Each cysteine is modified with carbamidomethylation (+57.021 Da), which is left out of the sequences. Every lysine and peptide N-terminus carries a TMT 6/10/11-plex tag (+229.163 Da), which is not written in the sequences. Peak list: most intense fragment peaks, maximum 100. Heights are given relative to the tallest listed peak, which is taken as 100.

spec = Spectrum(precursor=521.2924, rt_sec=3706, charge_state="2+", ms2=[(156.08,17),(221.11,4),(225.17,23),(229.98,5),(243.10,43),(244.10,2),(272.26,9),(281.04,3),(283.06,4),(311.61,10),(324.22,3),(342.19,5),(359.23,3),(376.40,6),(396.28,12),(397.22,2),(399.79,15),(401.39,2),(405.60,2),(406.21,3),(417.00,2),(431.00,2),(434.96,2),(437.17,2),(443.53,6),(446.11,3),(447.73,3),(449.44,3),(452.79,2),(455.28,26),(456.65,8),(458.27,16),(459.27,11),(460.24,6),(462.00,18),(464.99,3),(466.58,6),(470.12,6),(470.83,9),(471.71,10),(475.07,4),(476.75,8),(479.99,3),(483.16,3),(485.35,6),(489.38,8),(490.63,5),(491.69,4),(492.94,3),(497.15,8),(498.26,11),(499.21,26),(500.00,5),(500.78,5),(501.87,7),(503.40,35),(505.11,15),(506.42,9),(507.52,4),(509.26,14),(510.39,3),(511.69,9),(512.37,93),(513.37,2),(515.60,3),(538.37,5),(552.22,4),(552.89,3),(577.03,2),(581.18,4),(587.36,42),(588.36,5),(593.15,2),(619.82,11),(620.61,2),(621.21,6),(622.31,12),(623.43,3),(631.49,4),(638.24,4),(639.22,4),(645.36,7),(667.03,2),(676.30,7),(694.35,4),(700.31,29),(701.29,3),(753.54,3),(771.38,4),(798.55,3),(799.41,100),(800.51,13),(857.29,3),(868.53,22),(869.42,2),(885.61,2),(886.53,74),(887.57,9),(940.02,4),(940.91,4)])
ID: ELDLVSH
Confidence: 95%
Alternatives: none in contention
Formula: C43[13C]4H77N10[15N]O15; Calculated monoisotopic mass: 1040.5705 Da; Explained intensity: 50%; Protein match: Nucleobindin-2 (NUCB2, P80303); Taxon: Homo sapiens; Precursor neutral mass: 1040.570 Da; Specificity: one end was not made by the enzyme; Residues whose order the peaks leave open: L2-D3
Peak identities:
ion	m/z
b5	799.41
prec-H2O 2+	512.37
b6	886.53
y2	243.10
b3	587.36
b4	700.31
y4	455.28
y2-H2O	225.17
b6-H2O	868.53
y1	156.08
b5 isotope	800.51
b6 isotope	887.57
y3	342.19
b3 isotope	588.36
b4 isotope	701.29
b1	359.23
b6-H2O isotope	869.42

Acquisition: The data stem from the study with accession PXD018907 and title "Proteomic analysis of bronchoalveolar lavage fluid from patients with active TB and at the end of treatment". This one is from Homo sapiens. Recorded for this sample: material: bronchoalveolar lavage fluid supernatant; mixed groups: active TB pretreatment and end of treatment in one TMT set; extract: albumin and IgG depleted, C18 StageTip fractionated peptides; fraction: fraction 2. Digested with trypsin. Data were collected with CID fragmentation on Orbitrap Fusion Lumos. Expect fragment mass errors of up to 0.5 m/z.